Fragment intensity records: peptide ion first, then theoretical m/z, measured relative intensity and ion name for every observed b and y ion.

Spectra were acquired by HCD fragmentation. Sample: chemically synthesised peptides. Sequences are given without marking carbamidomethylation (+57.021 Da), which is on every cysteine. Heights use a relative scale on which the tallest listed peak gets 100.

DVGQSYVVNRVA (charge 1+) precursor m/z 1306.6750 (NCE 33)
[189.123,1] y2
[215.103,6] b2
[272.124,1] b3
[345.224,7] y3
[400.183,9] b4
[459.267,8] y4
[487.215,9] b5
[558.336,5] y5
[650.278,17] b6
[657.404,6] y6
[749.346,20] b7
[820.468,7] y7
[848.415,6] b8
[907.500,5] y8
[962.458,1] b9
[1035.558,2] y9
[1092.580,4] y10
[1118.559,28] b10
[1191.648,100] y11
[1217.627,12] b11

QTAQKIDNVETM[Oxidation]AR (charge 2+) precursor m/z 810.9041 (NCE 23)
[175.119,16] y1
[230.114,21] b2
[246.156,12] y2
[301.151,27] b3
[393.191,8] y3
[429.209,37] b4
[494.239,40] y4
[557.304,25] b5
[596.803,21] y10(2+)
[623.282,41] y5
[660.832,18] y11(2+)
[670.388,39] b6
[696.351,63] y12(2+)
[722.350,15] y6
[746.875,25] y13(2+)
[785.415,40] b7
[836.393,62] y7
[951.420,100] y8
[998.527,9] b9
[1064.504,95] y9
[1127.569,16] b10
[1192.599,39] y10
[1320.658,12] y11

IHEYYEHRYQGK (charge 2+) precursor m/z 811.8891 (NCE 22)
[251.150,70] b2
[380.193,52] b3
[651.357,35] y5
[686.818,94] y10(2+)
[710.326,81] b10(2+)
[738.836,36] b11(2+)
[755.347,100] y11(2+)
[788.416,55] y6
[835.362,66] b6
[917.459,31] y7
[1080.522,23] y8
[1243.585,64] y9
[1372.628,70] y10

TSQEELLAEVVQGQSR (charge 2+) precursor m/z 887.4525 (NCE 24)
[175.119,3] y1
[189.087,1] b2
[262.151,11] y2
[317.146,4] b3
[390.210,5] y3
[446.188,10] b4
[447.231,45] y4
[575.231,16] b5
[575.290,40] y5
[600.341,1] y11(2+)
[664.862,1] y12(2+)
[674.358,47] y6
[688.315,29] b6
[729.383,1] y13(2+)
[773.426,39] y7
[793.413,5] y14(2+)
[801.399,27] b7
[836.929,1] y15(2+)
[872.436,18] b8
[902.469,59] y8
[973.506,100] y9
[1001.479,18] b9
[1086.590,51] y10
[1100.547,15] b10
[1199.674,20] y11
[1327.674,2] b12
[1328.717,11] y12
[1384.695,1] b13
[1457.759,8] y13
[1512.754,1] b14
[1585.818,1] y14
[1599.786,1] b15

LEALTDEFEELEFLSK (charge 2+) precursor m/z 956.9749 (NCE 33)
[147.113,11] y1
[234.145,26] y2
[243.134,100] b2
[314.171,99] b3
[347.229,15] y3
[494.297,30] y4
[623.340,17] y5
[736.424,13] y6
[865.467,11] y7
[994.509,17] y8
[1141.578,20] y9
[1385.647,18] y11
[1486.695,24] y12

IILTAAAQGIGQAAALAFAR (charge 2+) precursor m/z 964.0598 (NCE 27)
[175.119,9] y1
[227.175,25] b2
[246.156,11] y2
[340.259,11] b3
[393.224,26] y3
[441.307,12] b4
[464.262,31] y4
[512.344,9] b5
[577.346,15] y5
[583.381,25] b6
[648.383,19] y6
[654.419,19] b7
[708.391,5] y15(2+)
[719.420,18] y7
[782.477,15] b8
[790.457,23] y8
[794.434,4] y17(2+)
[839.499,26] b9
[850.976,5] y18(2+)
[918.516,17] y9
[952.583,10] b10
[975.537,100] y10
[1009.604,3] b11
[1088.621,22] y11
[1145.643,83] y12
[1208.700,5] b13
[1273.701,57] y13
[1344.738,52] y14
[1350.774,3] b15
[1415.775,33] y15
[1486.812,13] y16
[1587.860,6] y17

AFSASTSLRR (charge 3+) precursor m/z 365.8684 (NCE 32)
[175.119,42] y1
[219.113,10] b2
[222.656,1] y3(2+)
[306.145,1] b3
[316.696,5] y5(2+)
[360.212,19] y6(2+)
[395.730,25] y7(2+)
[439.246,100] y8(2+)
[444.304,1] y3
[512.780,12] y9(2+)
[531.336,6] y4
[632.384,3] y5
[719.416,4] y6
[790.453,1] y7
[877.485,1] y8

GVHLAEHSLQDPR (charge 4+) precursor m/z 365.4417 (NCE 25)
[136.589,5] y2(2+)
[175.119,18] y1
[272.172,100] y2
[294.156,7] b3
[372.693,12] b7(2+)
[387.199,1] y3
[416.209,32] b8(2+)
[472.751,17] b9(2+)
[536.780,4] b10(2+)
[607.320,2] b6
[831.411,3] b8

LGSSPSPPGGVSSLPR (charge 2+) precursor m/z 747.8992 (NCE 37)
[171.113,9] b2
[175.119,2] y1
[258.145,5] b3
[272.172,7] y2
[345.177,2] b4
[385.256,2] y3
[435.246,19] y9(2+)
[442.230,1] b5
[472.288,3] y4
[483.772,100] y10(2+)
[527.288,1] y11(2+)
[529.262,1] b6
[559.320,7] y5
[575.814,2] y12(2+)
[619.330,1] y13(2+)
[658.388,2] y6
[715.410,4] y7
[772.431,16] y8
[869.484,47] y9
[966.537,69] y10
[1053.569,18] y11
[1150.621,37] y12
[1237.654,2] y13
[1324.686,1] y14
[1381.707,1] y15

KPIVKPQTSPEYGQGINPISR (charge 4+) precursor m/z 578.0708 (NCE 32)
[175.119,9] y1
[226.155,5] b2
[236.648,16] y4(2+)
[262.151,7] y2
[293.669,8] y5(2+)
[339.239,6] b3
[375.235,6] y3
[438.307,18] b4
[442.751,2] y8(2+)
[456.922,1] b12(3+)
[471.262,2] y9(2+)
[472.288,90] y4
[475.929,8] b13(3+)
[490.300,10] b9(2+)
[537.623,13] b15(3+)
[538.827,2] b10(2+)
[566.402,4] b5
[586.331,100] y5
[603.348,62] b11(2+)
[684.880,24] b12(2+)
[699.415,11] y6
[712.388,2] b20(3+)
[713.390,14] b13(2+)
[756.436,46] y7
[777.420,10] b14(2+)
[805.930,30] b15(2+)
[862.473,2] b16(2+)
[884.495,6] y8
[941.516,4] y9
[979.594,5] b9

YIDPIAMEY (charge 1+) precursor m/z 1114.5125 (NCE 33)
[182.081,4] y1
[277.155,26] b2
[311.124,14] y2
[392.182,100] b3
[442.164,9] y3
[489.234,49] b4
[513.201,5] y4
[602.318,18] b5
[626.285,1] y5
[673.356,34] b6
[723.338,23] y6
[804.396,13] b7
[933.439,4] b8

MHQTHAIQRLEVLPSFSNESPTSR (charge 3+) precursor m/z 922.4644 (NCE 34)
[175.119,15] y1
[269.107,100] b2
[397.165,36] b3
[460.251,10] y4
[498.213,8] b4
[547.283,30] y5
[604.781,9] y11(2+)
[608.822,7] b10(2+)
[673.343,16] b11(2+)
[676.326,8] y6
[790.369,11] y7
[877.401,17] y8
[1024.469,12] y9
[1030.542,10] y18(2+)
[1066.061,8] y19(2+)
[1111.501,11] y10
[1208.554,57] y11
[1249.143,7] y22(2+)
[1321.638,8] y12